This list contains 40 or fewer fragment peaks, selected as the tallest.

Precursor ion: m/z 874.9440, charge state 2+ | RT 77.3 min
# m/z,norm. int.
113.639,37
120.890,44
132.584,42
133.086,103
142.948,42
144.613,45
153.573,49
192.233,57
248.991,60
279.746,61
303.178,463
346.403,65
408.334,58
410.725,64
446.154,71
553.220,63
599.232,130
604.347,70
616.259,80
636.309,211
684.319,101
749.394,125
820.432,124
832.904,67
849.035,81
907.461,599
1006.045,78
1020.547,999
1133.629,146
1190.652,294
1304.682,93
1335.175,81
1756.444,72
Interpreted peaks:
y2: 303.178
y5: 636.309
y6: 749.394
y7: 820.432
y8: 907.461
y9: 1020.547
y10: 1133.629
y11: 1190.652
b6: 616.259
b6-NH3: 599.232
internal SDEN: 446.154
Leading candidate: LSDENGIISALAFDQR (confidence 0.99)
Modifications: none
Formula: C75H121N21O27
Theoretical neutral mass: 1747.8741 Da
Precursor mass error: -0.4 ppm
Cleavages seen: 8 of 15
Taxon: Streptococcus pneumoniae
Precursor neutral mass: 1747.873 Da
Stretches of unproven order: L1-N5, A12-D14, Q15-R16

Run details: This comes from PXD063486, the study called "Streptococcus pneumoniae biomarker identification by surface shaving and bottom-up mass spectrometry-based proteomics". The biological source of the sample is Streptococcus pneumoniae. Cells grown 18 h on Columbia blood agar, washed in PBS, immobilised in LPI flow cells, surface-shaved with trypsin 20 min, overnight digestion, desalted; nanoLC C18, 90 min gradient, Orbitrap DDA HCD, label-free quantification. Recorded for this sample: strain: CCUG 17113; material: intact cells (surface-shaved peptides); medium: Columbia agar with 5% horse blood; time: 18 h (stationary phase); extract: trypsin surface shaving; method: Orbitrap Fusion Lumos, DDA. The peptides result from digestion with trypsin.